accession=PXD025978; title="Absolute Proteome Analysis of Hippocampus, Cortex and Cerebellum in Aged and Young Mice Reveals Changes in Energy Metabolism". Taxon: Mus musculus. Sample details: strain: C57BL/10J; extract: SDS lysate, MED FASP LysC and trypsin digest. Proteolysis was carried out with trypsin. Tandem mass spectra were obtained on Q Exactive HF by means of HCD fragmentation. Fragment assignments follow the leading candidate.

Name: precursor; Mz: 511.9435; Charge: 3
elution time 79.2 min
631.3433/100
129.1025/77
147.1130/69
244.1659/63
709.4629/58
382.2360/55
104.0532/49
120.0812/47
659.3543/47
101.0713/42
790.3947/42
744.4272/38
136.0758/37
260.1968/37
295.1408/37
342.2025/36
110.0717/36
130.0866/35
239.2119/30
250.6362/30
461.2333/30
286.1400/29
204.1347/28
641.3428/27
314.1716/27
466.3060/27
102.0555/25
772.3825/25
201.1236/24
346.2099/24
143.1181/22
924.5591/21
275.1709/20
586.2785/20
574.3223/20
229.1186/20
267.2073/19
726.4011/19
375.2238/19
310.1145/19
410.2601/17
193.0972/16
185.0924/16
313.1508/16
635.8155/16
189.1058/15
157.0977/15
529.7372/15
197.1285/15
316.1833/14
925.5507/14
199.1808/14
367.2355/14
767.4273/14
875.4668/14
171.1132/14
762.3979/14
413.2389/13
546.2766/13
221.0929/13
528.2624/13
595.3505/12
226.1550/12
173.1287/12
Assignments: 102.0555 = a1, 104.0532 = imm. M, 129.1025 = y1-H2O, 130.0866 = y1-NH3, 147.1130 = y1, 204.1347 = y2, 275.1709 = y3, 286.1400 = int(GLD), 346.2099 = y4, 461.2333 = y5, 528.2624 = b4-H2O, 546.2766 = b4, 574.3223 = y6, 631.3433 = y7, 641.3428 = b5-H2O, 659.3543 = b5, 726.4011 = b6-CH4SO, 744.4272 = y8, 762.3979 = a6, 772.3825 = b6-H2O, 790.3947 = b6, 875.4668 = y9
Top hit: EM(+15.99)RILMLGLDAAGK
Est. probability: 99%
Other possibilities: none found
Modified residues: oxidation on M2 | Formula: C65H116N18O20S2 | Mass error: +2.1 ppm | Bonds covered: 10 of 13 | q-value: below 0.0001 | From protein: ADP-ribosylation factor 6 (Arf6, P62331) | Position in protein: 13-26